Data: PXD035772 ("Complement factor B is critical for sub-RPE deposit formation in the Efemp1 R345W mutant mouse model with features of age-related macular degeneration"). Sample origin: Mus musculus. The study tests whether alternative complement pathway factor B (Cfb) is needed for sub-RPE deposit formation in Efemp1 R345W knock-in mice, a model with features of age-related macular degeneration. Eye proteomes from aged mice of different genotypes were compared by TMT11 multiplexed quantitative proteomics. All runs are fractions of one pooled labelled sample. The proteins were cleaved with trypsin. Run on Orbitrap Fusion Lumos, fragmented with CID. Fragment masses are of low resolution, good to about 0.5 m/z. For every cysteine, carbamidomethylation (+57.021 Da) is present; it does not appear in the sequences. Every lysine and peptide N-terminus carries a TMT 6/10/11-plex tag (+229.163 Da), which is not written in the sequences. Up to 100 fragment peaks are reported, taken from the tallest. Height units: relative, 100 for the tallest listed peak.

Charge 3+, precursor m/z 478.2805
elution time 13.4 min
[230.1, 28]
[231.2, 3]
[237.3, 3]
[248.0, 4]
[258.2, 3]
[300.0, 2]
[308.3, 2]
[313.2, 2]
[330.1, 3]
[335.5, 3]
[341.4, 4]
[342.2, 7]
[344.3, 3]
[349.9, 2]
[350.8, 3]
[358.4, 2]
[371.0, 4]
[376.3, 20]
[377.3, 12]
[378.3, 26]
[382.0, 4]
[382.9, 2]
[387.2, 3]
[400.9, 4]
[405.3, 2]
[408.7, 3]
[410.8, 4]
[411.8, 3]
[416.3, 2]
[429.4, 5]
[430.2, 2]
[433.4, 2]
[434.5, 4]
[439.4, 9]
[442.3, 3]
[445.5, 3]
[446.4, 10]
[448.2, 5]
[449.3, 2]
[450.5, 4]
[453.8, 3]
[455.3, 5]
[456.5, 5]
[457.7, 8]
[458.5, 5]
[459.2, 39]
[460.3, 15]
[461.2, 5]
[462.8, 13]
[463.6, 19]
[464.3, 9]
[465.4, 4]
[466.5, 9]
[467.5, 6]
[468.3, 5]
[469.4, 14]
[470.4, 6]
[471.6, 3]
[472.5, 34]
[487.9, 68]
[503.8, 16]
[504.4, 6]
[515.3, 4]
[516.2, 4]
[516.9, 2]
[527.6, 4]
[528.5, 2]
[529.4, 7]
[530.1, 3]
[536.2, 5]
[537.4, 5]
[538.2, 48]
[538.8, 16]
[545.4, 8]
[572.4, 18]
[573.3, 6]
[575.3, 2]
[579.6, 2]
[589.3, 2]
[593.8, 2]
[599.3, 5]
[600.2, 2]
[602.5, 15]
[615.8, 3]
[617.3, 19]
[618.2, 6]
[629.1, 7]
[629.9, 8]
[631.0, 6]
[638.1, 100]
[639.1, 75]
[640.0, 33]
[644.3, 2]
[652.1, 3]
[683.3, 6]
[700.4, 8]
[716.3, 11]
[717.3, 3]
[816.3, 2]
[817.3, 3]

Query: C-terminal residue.
K, lysine.

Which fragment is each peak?
344.3 is b1, 376.3 is y1, 459.2 is b2 or y6++, 472.5 is precursor-H2O+++, 487.9 is y7++, 545.4 is y8++, 572.4 is y3-NH3, 573.3 is y3-NH3 isotope, 617.3 is b4, 618.2 is b4 isotope, 700.4 is y4-NH3, 716.3 is b5

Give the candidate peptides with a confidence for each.
#1 NDGTVQGRK	99%